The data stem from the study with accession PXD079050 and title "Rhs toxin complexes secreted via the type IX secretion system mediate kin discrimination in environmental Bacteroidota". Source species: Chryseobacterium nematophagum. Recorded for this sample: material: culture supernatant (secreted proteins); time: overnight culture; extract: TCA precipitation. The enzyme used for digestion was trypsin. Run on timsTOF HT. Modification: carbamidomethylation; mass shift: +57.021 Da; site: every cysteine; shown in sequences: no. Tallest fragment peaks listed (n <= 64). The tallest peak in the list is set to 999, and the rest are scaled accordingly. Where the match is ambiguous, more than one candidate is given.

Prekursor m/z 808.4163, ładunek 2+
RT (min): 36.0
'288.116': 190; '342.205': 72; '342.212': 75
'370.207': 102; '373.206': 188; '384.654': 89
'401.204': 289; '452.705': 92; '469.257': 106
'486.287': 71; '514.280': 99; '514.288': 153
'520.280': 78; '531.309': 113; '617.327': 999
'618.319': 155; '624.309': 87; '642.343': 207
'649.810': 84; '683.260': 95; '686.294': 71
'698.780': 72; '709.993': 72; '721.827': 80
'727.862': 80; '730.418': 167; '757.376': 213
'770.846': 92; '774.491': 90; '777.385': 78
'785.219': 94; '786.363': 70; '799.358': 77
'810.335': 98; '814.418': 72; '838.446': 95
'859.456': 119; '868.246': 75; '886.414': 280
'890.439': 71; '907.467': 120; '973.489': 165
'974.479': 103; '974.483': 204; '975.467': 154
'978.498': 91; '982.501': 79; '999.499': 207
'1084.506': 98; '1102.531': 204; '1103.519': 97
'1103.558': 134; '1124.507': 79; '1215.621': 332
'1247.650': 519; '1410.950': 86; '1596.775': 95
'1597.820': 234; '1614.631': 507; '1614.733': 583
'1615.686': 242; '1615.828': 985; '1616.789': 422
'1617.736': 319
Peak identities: 520.280 = y5; 617.327 = y6 +P; 730.418 = y7 +I; 859.456 = y8 +E; 974.479 = y9 +D; 1102.531 = y10 +Q; 1215.621 = y11 +L; 288.116 = b3 +TGE; 401.204 = b4 +I; 514.288 = b5 +L; 642.343 = b6 +Q; 757.376 = b7 +D; 886.414 = b8 +E; 999.499 = b9 +I; 1084.506 = y10-H2O; 373.206 = a4; 1615.828 = parent
Rank 1: TGEILQDEIPNTTGK
Certainty: very strong
Mods: none; Bond coverage: 8 of 14; Residues whose order the peaks leave open: T1-E3, N11-K15